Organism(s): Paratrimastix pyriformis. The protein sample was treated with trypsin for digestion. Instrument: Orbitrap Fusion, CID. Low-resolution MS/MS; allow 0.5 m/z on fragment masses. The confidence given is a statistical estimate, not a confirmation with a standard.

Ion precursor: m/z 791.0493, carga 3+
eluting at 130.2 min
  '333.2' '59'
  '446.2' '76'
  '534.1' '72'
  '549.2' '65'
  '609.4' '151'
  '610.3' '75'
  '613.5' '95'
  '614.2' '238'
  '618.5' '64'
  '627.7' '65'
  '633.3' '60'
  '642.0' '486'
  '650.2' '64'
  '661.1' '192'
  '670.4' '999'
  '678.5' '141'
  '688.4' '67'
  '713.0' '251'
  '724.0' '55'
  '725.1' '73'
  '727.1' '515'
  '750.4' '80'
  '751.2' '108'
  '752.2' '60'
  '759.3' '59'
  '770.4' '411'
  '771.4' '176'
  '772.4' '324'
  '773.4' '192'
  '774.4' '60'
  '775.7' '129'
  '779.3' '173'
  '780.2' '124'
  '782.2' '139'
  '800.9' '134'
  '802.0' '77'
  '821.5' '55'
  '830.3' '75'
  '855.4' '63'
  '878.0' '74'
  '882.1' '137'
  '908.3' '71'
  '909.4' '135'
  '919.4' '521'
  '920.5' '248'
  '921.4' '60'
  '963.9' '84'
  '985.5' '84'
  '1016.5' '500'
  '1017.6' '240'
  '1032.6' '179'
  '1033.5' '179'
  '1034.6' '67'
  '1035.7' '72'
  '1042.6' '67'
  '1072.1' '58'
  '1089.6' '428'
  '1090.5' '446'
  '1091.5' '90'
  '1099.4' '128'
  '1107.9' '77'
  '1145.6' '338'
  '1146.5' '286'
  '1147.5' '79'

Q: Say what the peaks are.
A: 333.2 [y3], 609.4 [y5], 772.4 [y6], 919.4 [y7], 1032.6 [y8], 1089.6 [y9], 614.2 [y10^2], 678.5 [y11^2], 770.4 [b4], 1016.5 [b6], 1145.6 [b7], 642.0 [b8^2], 670.4 [b9^2], 727.1 [b10^2], 800.9 [b11^2], 882.1 [b12^2], 963.9 [b13^2], 1099.4 [b16^2], 610.3 [y5 iso1], 771.4 [b4 iso1], 773.4 [y6 iso1], 920.5 [y7 iso1], 1017.6 [b6 iso1], 1146.5 [b7 iso1]

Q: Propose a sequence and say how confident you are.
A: (tmt)-YVYDMDEHGLFYYIGTR (confident, 99%)

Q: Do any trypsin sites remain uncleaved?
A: No.

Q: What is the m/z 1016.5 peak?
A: The peak at m/z 1016.5 comes from b6, that is, the first 6 residues (YVYDMD), charge 1+.

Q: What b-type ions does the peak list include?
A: b4, b6, b7, b8, b9, b10, b11, b12, b13 and b16.

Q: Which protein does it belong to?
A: E3 ubiquitin-protein ligase HECTD1 (PAPYR_7289, A0ABQ8UFU3), residues 519 to 535.